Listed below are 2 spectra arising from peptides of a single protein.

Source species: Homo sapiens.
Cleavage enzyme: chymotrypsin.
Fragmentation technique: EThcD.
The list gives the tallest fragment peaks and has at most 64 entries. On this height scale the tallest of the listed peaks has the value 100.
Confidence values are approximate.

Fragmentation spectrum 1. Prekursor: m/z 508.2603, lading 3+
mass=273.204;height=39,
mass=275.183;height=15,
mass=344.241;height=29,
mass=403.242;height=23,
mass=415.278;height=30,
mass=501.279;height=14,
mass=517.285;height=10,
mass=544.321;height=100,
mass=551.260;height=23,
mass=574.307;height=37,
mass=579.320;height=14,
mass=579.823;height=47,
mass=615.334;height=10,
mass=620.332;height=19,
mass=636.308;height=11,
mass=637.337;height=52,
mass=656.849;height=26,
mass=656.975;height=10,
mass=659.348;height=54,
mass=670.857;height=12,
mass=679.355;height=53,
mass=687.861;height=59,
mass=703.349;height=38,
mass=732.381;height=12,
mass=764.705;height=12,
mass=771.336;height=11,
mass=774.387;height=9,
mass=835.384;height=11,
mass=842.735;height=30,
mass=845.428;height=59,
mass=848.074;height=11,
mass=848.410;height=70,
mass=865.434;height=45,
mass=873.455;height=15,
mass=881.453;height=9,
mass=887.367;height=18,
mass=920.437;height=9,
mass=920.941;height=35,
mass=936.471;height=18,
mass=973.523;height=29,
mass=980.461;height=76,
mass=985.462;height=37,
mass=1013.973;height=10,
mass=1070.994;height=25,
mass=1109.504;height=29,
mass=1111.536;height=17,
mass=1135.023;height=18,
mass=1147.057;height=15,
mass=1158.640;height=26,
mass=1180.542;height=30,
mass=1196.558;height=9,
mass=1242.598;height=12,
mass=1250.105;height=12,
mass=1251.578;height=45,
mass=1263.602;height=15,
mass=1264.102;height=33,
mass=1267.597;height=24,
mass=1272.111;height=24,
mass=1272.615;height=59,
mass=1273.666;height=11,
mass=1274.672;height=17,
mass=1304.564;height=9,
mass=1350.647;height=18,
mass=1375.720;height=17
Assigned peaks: c2 273.20; c3 344.24; c4 415.28; c5 544.32; z5 551.26; c10^2+ 579.82; c11^2+ 637.34; c6 659.35; z6 679.36; c12^2+ 687.86; c7 845.43; z7 865.43; y7 881.45; c8 973.52; z8 980.46; z9 1109.50; c10 1158.64; z10 1180.54; y10 1196.56; z11 1251.58; y11 1267.60; c11 1273.67; c11 isotope 1274.67; z12 1350.65
Candidate sequences:
* RVAAEDWKKGDTF [near certain, 99%]

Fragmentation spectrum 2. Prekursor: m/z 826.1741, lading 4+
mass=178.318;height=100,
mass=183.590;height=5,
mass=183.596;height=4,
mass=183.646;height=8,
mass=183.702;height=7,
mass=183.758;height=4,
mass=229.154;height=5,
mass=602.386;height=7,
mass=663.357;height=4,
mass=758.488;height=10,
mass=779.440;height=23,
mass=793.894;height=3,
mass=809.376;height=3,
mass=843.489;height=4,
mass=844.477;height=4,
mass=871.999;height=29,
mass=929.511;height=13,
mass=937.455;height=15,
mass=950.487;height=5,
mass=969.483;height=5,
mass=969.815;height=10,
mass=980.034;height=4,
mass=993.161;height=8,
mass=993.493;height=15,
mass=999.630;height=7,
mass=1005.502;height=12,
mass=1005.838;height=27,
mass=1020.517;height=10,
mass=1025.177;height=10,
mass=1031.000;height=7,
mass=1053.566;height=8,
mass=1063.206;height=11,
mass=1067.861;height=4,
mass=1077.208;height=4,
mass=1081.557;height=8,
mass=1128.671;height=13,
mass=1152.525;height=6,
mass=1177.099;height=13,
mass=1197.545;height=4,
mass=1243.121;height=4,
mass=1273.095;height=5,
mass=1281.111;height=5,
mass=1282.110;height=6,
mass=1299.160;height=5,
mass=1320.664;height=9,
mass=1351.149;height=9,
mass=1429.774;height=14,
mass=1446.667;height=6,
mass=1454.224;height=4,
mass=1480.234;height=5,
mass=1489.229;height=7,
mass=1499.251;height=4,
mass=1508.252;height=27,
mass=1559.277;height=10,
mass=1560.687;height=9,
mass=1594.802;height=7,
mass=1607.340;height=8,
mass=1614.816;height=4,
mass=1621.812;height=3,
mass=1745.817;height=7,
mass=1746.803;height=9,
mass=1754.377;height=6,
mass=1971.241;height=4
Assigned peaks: y2 229.15; c6 602.39; z6 663.36; c7 758.49; c14^2+ 779.44; c15^2+ 843.49; c16^2+ 872.00; c17^2+ 929.51; z17^2+ 937.46; z9 950.49; c26^3+ 969.48; c26^3+ isotope 969.82; c18^2+ 980.03; c27^3+ 993.16; c27^3+ isotope 993.49; c10 999.63; z27^3+ 1005.50; z27^3+ isotope 1005.84; b28^3+ 1025.18; c19^2+ 1053.57; c29^3+ 1063.21; c11 1128.67; z20^2+ 1152.53; c21^2+ 1177.10; z11 1197.55; z23^2+ 1273.10; y23^2+ 1281.11; c24^2+ 1320.66; z24^2+ 1351.15; c13 1429.77; z13+H 1446.67; c27^2+ 1489.23; z14 1560.69; z16 1745.82
Candidate sequences:
* AVTSILRVAAEDWKKGDTFSC[+57.0215]MVGHEALPL [near certain, 99%]

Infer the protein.
Immunoglobulin heavy constant alpha 1 (IGHA1, P01876).

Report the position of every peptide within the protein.
AVTSILRVAAEDWKKGDTFSCMVGHEALPL (293-322), RVAAEDWKKGDTF (299-311).

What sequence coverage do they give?
That is 30 of 398 residues, so 8%.